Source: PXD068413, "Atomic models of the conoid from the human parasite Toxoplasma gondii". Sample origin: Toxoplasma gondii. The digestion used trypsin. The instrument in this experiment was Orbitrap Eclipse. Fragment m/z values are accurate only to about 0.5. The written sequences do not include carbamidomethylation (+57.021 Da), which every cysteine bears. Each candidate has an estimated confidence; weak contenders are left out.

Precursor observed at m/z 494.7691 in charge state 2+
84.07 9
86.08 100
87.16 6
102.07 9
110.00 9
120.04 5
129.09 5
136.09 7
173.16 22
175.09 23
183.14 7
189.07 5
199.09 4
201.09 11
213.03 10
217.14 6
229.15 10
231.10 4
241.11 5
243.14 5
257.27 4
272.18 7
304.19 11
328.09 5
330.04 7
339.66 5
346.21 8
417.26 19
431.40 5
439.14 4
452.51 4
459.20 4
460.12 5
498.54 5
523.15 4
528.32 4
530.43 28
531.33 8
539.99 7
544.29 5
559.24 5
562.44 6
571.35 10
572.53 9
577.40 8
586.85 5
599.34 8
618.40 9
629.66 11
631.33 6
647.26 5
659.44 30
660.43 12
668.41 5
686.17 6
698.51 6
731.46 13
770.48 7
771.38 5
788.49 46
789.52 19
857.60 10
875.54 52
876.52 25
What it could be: {"LSEELLER": "99%"}
Chemical formula: C42H73N11O16 | Calculated mass: 987.5237 Da | Error: -0.0 ppm | Backbone bonds with an ion: 7 of 7 | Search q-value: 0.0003 | Protein match: Uncharacterized protein (TGME49_319900, S8F9P9) | Protein positions: 1882-1889 | Stretches of unproven order: none
Peak assignments: 173.16 [a2], 175.09 [y1], 183.14 [b2-H2O], 201.09 [b2], 304.19 [y2], 417.26 [y3], 459.20 [b4], 530.43 [y4], 531.33 [y4 M+1], 659.44 [y5], 660.43 [y5 M+1], 770.48 [y6-H2O], 788.49 [y6], 789.52 [y6 M+1], 875.54 [y7], 876.52 [y7 M+1]